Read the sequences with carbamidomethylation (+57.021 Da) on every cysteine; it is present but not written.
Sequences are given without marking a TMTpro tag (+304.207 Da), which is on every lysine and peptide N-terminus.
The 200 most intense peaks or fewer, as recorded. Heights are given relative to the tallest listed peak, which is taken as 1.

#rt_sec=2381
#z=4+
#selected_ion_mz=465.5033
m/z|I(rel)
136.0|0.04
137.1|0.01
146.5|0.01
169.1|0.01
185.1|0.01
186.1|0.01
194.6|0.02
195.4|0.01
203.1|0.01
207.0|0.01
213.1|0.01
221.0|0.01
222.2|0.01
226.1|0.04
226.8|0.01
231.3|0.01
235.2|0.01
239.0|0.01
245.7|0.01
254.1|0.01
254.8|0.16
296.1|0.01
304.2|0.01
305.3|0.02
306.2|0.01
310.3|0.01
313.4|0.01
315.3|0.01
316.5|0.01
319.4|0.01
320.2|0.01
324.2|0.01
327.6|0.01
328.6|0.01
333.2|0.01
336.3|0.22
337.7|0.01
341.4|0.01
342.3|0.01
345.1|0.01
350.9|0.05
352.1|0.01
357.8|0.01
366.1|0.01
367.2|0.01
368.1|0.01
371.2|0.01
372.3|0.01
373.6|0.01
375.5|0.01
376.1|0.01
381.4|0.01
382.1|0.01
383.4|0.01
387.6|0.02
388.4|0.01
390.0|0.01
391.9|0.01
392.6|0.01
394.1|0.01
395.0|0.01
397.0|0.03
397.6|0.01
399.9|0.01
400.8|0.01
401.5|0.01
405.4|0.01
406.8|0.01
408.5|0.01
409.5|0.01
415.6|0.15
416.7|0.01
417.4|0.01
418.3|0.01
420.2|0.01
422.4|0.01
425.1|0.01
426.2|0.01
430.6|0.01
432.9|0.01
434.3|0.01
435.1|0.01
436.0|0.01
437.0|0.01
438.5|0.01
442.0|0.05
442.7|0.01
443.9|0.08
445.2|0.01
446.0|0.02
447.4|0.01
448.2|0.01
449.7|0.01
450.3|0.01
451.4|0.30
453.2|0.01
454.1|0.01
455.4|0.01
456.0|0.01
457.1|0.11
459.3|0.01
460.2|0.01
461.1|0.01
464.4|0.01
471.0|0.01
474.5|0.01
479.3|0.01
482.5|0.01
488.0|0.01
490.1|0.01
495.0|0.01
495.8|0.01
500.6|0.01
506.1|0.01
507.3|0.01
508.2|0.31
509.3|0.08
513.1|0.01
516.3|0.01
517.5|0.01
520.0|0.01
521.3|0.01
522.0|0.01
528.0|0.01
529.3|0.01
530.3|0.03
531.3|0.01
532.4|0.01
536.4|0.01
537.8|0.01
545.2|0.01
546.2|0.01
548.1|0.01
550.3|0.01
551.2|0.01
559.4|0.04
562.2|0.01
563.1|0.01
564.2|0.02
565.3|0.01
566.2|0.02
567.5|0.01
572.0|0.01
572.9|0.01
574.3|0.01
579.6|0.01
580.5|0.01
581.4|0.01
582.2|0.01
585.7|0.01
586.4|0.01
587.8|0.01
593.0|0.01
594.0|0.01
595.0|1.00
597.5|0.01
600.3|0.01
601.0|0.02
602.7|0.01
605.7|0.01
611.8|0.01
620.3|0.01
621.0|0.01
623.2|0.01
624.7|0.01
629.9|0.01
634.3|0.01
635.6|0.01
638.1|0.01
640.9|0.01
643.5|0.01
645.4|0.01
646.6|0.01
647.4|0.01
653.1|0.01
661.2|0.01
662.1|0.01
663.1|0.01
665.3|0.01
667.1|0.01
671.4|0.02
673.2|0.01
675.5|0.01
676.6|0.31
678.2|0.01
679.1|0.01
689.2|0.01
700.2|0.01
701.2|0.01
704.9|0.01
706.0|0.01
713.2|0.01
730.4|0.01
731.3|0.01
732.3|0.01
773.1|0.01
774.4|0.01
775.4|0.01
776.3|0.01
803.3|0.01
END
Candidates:
1) ASTHETWAYGK, very strong
Chemical formula: C72[13C]14H129N17[15N]4O24; Calculated mass: 1857.9870 Da; Matched intensity: 74%; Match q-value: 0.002; Source protein: Alpha-actinin-2 (ACTN2, P35609); Residues: 410-420; Protein's organism: Homo sapiens; Precursor neutral mass: 1857.984 Da; Residues whose order the peaks leave open: A1-T3, H4-E5, T6-W7
Peak assignments:
| m/z | ion |
|---|---|
| 136.0 | Imm-Y |
| 226.1 | y1++ |
| 254.8 | y2++ |
| 336.3 | y3++ |
| 415.6 | b5++ |
| 451.4 | y1 |
| 457.1 | b6-H2O++ |
| 508.2 | y2 |
| 509.3 | y2 13C |
| 559.4 | b7++ |
| 564.2 | b3 |
| 565.3 | b3 13C |
| 595.0 | b8++ |
| 671.4 | y3 |
| 676.6 | b9++ |

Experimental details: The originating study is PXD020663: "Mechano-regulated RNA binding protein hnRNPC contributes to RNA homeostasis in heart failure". Species of origin: Homo sapiens. The protease used was trypsin. Instrument = Orbitrap Fusion Lumos; fragmentation = CID. MS2 resolution: low (0.5 m/z tolerance).